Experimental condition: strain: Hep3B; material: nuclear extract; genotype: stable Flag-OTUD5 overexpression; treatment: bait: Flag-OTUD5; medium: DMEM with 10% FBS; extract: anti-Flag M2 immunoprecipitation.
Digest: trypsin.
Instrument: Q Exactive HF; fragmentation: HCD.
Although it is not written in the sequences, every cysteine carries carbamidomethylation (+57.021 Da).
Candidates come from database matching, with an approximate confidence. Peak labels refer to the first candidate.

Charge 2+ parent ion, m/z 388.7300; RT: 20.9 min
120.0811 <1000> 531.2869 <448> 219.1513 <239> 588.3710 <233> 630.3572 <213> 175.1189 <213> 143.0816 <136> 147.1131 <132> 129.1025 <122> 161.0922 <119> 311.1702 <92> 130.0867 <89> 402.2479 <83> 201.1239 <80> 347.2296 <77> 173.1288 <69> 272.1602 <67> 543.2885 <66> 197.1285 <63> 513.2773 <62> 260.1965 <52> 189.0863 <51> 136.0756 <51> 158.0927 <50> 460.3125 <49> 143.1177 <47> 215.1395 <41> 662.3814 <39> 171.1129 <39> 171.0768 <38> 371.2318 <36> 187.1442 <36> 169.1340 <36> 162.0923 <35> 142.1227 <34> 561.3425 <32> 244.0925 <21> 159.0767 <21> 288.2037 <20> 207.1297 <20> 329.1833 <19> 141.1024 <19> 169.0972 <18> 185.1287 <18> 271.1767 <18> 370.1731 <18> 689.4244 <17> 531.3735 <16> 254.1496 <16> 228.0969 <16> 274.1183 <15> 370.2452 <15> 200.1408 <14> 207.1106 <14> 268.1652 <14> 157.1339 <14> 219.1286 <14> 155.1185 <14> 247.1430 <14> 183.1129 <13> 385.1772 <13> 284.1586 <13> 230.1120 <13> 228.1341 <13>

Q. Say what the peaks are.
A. 147.1131 y1, 260.1965 y2, 347.2296 y3, 460.3125 y4, 588.3710 y5, 689.4244 y6, 189.0863 b2, 129.1025 y1-H2O, 130.0867 y1-NH3, 171.0768 b2-H2O, 161.0922 a2, 311.1702 int. QIS-H2O, 329.1833 int. QIS

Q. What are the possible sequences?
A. STQISLK
Match probability: 99%
Next best: none in contention

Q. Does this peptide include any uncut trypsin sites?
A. Zero.

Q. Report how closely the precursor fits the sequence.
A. Expected m/z 388.7293; deviation +1.9 ppm.

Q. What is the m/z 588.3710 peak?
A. The identity of the m/z 588.3710 peak is y5: the last 5 residues (QISLK), charge 1+.

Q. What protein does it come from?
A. THAP domain-containing protein 10 (THAP10, Q9P2Z0), residues 179 to 185.